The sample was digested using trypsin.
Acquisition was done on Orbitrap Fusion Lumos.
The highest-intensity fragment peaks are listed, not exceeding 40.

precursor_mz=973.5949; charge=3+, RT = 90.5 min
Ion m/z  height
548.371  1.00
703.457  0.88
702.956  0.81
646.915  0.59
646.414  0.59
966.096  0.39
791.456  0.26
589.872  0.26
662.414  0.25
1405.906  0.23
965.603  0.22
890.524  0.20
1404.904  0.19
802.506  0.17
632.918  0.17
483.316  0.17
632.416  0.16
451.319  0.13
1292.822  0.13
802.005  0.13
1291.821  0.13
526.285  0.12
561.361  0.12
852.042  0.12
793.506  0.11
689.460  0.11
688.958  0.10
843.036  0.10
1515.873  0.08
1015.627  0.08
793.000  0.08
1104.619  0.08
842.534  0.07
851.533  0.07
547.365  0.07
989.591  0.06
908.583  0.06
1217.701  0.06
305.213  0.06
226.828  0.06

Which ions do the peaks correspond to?
451.32	y1
548.37	y2
662.41	y3
791.46	y4
890.52	y5
989.59	y6
1104.62	y7
1217.70	y8
483.32	b3++
561.36	b5++
589.87	b6++
1291.82	b7
646.41	b7++
1404.90	b8
702.96	b8++
802.01	b10++
851.53	b11++
965.60	b13++
793.00	b10-H2O++
842.53	b11-H2O++
526.29	internal-PTVLD
305.21	cleaved tag
646.92	b7++ 13C
703.46	b8++ 13C
793.51	b10-H2O++ 13C
802.51	b10++ 13C
843.04	b11-H2O++ 13C
852.04	b11++ 13C
966.10	b13++ 13C
1292.82	b7 13C
1405.91	b8 13C

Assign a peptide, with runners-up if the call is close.
1. [TMTpro]-LK[TMTpro]DGVGLLPTVLDVVENPK[TMTpro] - secure, 99%

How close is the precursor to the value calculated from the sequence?
Computed m/z 973.5964, giving -1.5 ppm error.

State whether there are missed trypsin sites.
After K2; 1 in total.

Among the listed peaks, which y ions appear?
y1, y2, y3, y4, y5, y6, y7 and y8.